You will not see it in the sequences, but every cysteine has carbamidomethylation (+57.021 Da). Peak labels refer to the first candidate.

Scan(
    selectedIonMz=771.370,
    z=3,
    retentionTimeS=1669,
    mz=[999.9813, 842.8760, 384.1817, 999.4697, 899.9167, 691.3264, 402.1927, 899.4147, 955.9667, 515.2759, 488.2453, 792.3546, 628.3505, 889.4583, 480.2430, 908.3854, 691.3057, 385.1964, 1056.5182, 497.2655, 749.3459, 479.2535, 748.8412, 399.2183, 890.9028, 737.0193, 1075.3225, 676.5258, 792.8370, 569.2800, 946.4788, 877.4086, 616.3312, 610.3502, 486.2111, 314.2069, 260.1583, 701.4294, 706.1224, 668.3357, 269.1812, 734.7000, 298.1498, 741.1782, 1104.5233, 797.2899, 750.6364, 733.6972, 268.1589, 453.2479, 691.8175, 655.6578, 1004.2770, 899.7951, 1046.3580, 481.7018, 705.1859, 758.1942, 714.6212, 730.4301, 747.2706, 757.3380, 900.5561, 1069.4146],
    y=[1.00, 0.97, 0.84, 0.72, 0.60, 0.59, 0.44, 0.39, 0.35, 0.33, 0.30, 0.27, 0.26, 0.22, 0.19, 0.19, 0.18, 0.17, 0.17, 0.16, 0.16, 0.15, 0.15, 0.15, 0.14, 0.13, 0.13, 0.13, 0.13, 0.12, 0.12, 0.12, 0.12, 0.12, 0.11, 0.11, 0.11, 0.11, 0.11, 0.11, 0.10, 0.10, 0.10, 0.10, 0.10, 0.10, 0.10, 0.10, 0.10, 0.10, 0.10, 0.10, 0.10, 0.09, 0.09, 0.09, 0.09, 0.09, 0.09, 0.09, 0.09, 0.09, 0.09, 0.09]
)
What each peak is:
ion	m/z
y4	488.2453
y5 +K	616.3312
y7 +CL	889.4583
y11(2+)	691.3264
y12(2+) +D	748.8412
y14(2+) +TS	842.8760
y15(2+) +I	899.4147
y16(2+) +L	955.9667
y17(2+) +S	999.4697
b4	402.1927
b5 +L	515.2759
b6 +I	628.3505
b14(2+)	792.3546
y9-H2O(2+)	569.2800
y15-NH3(2+)	890.9028
b4-H2O	384.1817
b5-H2O	497.2655
b6-H2O	610.3502
internal ISL	314.2069
y12(2+) iso1	749.3459
y15(2+) iso1	899.9167
Interpretation: NSISLITSDPEEHCLKPESR
Probability: 99%
Molecular formula: C96H158N28O36S | Theoretical neutral mass: 2311.1114 Da | Share of listed intensity explained: 56% | Cleavages seen: 10 of 19 | Precursor neutral mass: 2311.088 Da

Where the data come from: The sample: organism: Macaca fascicularis; material: sperm. Digested with trypsin. Acquired on timsTOF Pro.